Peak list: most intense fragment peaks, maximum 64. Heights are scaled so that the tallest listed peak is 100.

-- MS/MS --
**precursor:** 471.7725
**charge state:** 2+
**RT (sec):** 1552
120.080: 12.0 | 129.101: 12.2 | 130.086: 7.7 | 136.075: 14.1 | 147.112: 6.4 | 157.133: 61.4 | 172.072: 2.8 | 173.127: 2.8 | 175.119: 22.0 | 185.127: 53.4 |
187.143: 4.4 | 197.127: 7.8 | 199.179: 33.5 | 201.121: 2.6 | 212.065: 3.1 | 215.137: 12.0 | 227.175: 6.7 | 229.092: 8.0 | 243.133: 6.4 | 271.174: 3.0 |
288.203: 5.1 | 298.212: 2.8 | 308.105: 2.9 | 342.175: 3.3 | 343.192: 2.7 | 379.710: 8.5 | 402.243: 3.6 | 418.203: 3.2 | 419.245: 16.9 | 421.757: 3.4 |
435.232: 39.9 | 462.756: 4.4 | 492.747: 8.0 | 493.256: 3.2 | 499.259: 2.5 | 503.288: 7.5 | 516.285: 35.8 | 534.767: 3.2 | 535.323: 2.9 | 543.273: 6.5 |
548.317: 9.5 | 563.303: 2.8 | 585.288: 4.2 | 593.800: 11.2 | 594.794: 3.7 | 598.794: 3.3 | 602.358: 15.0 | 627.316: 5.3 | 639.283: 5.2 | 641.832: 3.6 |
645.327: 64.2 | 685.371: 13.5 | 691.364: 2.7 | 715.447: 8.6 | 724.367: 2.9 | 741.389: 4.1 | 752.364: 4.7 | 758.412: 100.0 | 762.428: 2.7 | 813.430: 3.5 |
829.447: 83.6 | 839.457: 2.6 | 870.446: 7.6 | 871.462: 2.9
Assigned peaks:
- 175.12: y1 +R
- 288.20: y2 +I
- 402.24: y3 +N
- 516.29: y4 +N
- 645.33: y5 +E
- 758.41: y6 +L
- 379.71: y6^2
- 829.45: y7 +A
- 185.13: b2 +IA
- 298.21: b3 +L
- 271.17: y2-NH3
- 499.26: y4-NH3
- 627.32: y5-H2O
- 741.39: y6-NH3
- 157.13: a2
- 215.14: internal-LE-CO
- 229.09: internal-NN
- 243.13: internal-LE
- 342.18: internal-NNI
Top candidate: IALENNIR (confidence 99%)
Modified residues: none; Formula: C40H71N13O13; Protein: hydroxymethylglutaryl-CoA lyase (CELE_Y71G12B.10, Q95XN1); Residues: 143-150

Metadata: Biological source: Caenorhabditis elegans. Experimental condition: material: embryos; treatment: heat stress (26 °C); extract: GFP-Trap immunoprecipitation. The digesting enzyme was trypsin. Acquisition details: instrument Orbitrap Exploris 480, fragmentation HCD.